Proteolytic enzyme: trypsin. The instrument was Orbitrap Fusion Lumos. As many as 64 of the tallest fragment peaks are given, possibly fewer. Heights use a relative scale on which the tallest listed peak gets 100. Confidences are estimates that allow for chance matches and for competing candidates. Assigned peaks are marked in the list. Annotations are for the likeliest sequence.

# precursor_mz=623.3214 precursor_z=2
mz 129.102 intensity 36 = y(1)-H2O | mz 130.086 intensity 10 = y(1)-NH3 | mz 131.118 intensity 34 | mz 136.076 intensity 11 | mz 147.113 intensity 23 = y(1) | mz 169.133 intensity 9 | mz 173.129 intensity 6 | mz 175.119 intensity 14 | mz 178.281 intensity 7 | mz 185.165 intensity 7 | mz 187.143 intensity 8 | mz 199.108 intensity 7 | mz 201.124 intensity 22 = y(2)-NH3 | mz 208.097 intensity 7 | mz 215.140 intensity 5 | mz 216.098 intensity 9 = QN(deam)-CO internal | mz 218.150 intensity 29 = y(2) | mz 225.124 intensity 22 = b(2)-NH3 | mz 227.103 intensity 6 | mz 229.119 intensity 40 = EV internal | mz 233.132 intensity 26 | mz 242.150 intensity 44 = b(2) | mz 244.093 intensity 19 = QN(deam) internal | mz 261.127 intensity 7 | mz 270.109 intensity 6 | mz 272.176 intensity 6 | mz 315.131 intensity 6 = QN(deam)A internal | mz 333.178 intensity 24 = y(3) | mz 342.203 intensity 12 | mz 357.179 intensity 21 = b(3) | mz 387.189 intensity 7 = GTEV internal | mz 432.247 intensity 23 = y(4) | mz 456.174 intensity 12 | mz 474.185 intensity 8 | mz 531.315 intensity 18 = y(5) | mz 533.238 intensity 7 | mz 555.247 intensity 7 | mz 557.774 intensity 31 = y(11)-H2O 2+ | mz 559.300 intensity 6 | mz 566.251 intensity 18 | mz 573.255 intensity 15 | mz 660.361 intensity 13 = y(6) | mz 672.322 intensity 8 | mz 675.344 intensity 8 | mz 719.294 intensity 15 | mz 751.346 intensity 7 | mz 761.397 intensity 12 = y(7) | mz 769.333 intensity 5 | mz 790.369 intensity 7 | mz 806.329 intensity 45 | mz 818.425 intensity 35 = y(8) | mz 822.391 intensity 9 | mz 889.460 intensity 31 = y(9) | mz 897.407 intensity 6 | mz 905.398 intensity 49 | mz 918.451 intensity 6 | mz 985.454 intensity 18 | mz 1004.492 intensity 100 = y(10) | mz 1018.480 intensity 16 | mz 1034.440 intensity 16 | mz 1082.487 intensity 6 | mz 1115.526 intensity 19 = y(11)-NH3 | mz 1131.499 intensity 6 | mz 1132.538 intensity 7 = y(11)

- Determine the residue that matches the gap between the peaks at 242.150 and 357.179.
  Difference 115.029, in line with asparagine (N) with deamidation (residue mass 115.027).

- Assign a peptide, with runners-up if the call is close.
  IQN(deam)AGTEVVN(deam)AK (near certain)

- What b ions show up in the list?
  b2 and b3.

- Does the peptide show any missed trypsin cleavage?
  None.

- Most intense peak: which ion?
  m/z 1004.492 is labelled y(10), which refers to the last 10 residues (NAGTEVVNAK), charge 1+.

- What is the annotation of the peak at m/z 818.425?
  Identity of m/z 818.425: y(8) - the last 8 residues (GTEVVNAK), charge 1+.